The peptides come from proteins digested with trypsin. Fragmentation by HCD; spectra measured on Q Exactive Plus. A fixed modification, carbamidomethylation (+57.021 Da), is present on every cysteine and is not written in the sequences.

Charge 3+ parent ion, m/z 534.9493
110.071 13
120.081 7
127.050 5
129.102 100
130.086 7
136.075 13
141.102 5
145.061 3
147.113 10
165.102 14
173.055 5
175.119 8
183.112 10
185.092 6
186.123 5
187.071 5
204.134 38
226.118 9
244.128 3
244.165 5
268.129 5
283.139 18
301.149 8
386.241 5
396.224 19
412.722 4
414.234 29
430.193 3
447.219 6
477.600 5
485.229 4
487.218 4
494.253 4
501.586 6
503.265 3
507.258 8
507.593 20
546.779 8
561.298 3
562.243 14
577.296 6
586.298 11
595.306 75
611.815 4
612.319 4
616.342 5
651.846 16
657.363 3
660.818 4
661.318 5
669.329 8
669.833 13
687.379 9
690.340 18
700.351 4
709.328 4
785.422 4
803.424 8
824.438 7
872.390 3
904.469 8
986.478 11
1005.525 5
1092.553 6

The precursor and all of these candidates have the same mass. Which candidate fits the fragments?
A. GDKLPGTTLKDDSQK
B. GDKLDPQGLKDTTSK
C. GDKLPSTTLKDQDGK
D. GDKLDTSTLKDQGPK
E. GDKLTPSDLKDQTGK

Answer: C

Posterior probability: 99%
Identified fragments: 129.102 (y1-H2O); 595.306 (y11(2+)); 204.134 (y2); 414.234 (b4); 396.224 (b4-H2O); 283.139 (b3-H2O); 690.340 (y6); 651.846 (y12(2+)); 562.243 (y5); 586.298 (y11-H2O(2+)); 147.113 (y1); 546.779 (y10(2+)); 803.424 (y7); 301.149 (b3); 904.469 (y8); 130.086 (y1-NH3); 185.092 (internal-PS); 1092.553 (y10); 447.219 (y4); 1005.525 (y9); 186.123 (y2-H2O); 386.241 (a4); 173.055 (b2); 477.600 (y13(3+)); 700.351 (b13(2+)); 503.265 (y9(2+)); 145.061 (a2); 430.193 (y4-NH3); 244.128 (internal-DK)